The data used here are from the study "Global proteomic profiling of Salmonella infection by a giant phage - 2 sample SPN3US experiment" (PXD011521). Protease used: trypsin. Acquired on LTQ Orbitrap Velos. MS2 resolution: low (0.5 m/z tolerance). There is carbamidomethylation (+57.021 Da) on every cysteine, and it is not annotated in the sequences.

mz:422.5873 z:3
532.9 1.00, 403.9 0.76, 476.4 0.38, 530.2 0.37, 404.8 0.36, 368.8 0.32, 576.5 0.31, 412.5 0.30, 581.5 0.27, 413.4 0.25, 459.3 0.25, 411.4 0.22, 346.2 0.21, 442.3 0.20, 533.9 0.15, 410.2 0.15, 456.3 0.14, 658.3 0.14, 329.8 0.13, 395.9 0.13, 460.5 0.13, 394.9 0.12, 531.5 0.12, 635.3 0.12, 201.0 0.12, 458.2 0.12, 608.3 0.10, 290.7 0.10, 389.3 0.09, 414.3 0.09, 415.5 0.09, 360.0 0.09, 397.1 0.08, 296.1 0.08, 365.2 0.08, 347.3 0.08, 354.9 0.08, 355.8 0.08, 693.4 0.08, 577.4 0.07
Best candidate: TPKPIAQALAAGK [almost certain, 99%]
Mods: none | Molecular formula: C57H100N16O16 | Monoisotopic mass: 1264.7503 Da | Precursor mass error: -8.1 ppm | Intensity explained: 32% | Bond coverage: 5 of 12 | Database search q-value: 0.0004
Peak identities: y4 = 346.2, y5 = 459.3, y6 = 530.2, y7 = 658.3, y7^2+ = 329.8, y8^2+ = 365.2, b6 = 608.3, b7^2+ = 368.8, b8^2+ = 403.9, y5-17 = 442.3